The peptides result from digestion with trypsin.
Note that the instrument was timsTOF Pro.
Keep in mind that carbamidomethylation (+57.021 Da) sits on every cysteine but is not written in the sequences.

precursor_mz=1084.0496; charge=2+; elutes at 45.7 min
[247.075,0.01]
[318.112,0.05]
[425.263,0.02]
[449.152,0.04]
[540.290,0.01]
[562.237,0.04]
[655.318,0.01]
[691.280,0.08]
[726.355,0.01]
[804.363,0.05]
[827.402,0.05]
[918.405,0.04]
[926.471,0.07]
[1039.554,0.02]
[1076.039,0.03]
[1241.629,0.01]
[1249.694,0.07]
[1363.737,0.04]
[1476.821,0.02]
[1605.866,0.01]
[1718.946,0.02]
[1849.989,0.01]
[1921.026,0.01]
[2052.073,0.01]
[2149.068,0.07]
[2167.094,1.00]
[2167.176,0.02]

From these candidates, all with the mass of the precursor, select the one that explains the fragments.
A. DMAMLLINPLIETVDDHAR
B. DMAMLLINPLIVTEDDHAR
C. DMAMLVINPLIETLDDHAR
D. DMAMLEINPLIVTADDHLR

Candidate D. Ion matches (b and y): 9 for A, 9 for B, 11 for C and 23 for D.

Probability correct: 99%
Peak labels: 2167.09 = precursor, 691.28 = b6, 1249.69 = y11, 926.47 = y8, 804.36 = b7, 318.11 = b3, 827.40 = y7, 449.15 = b4, 1363.74 = y12, 562.24 = b5, 918.41 = b8, 1039.55 = y9, 1476.82 = y13, 425.26 = y3, 1718.95 = y15, 1605.87 = y14, 1921.03 = y17, 540.29 = y4, 1849.99 = y16, 247.08 = b2, 726.36 = y6, 1241.63 = b11, 2052.07 = y18, 655.32 = y5